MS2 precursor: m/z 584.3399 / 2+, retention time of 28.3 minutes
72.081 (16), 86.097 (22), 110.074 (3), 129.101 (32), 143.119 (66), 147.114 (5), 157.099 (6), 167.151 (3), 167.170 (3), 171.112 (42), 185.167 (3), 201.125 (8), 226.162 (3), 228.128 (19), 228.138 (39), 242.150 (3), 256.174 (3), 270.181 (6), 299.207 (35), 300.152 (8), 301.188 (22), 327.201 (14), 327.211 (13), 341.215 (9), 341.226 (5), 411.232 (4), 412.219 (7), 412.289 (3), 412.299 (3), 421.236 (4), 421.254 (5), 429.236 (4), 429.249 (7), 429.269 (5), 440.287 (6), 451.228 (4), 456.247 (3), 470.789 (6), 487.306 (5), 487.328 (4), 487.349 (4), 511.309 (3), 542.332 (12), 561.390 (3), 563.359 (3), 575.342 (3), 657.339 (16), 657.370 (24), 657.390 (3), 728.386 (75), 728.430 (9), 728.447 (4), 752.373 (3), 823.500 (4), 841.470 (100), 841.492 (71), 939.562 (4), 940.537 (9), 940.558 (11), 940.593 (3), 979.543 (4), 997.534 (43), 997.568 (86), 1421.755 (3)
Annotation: 147.114: y1 +K, 301.188: y3 +GP, 429.249: y4 +Q, 542.332: y5 +L, 728.386: y7 +AD, 841.470: y8 +L, 421.236: y8++, 940.537: y9 +V, 997.568: y10 +G, 171.112: b2 +AV, 228.138: b3 +G, 327.201: b4 +V, 440.287: b5 +L, 129.101: y1-H2O, 411.232: y4-H2O, 412.219: y4-NH3, 979.543: y10-H2O, 143.119: a2, 299.207: a4, 412.289: a5, 575.342: precursor-H2O++, 157.099: int(VG), 242.150: int(LQ), 270.181: int(GVL), 72.081: imm V, 86.097: imm L/I
Match: AVGVLADLQGPK
Confidence in the match: very high
PTMs: none
Precursor neutral mass: 1166.665 Da

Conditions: The sample derives from Streptomyces globisporus. Streptomyces isolates from the rhizosphere of wild medicinal plants are screened for novel bioactive compounds, with shotgun proteomics used to support discovery and characterization. Isolates were grown in ISP-4 broth for three days and their intracellular proteins were profiled. Mycelium sonicated in ammonium bicarbonate, TCA/acetone precipitation, DTT reduction, iodoacetamide alkylation, trypsin/LysC digestion; microflow C18 LC (90 min gradient) on a TripleTOF 5600, positive ESI, data-dependent acquisition. Conditions of this sample: material: mycelium; setting: rhizosphere isolate of wild medicinal plants; medium: ISP-4 broth; time: 3 days growth; extract: intracellular proteins, tryptic digest. The proteins were cleaved with trypsin. Spectra from TripleTOF 5600.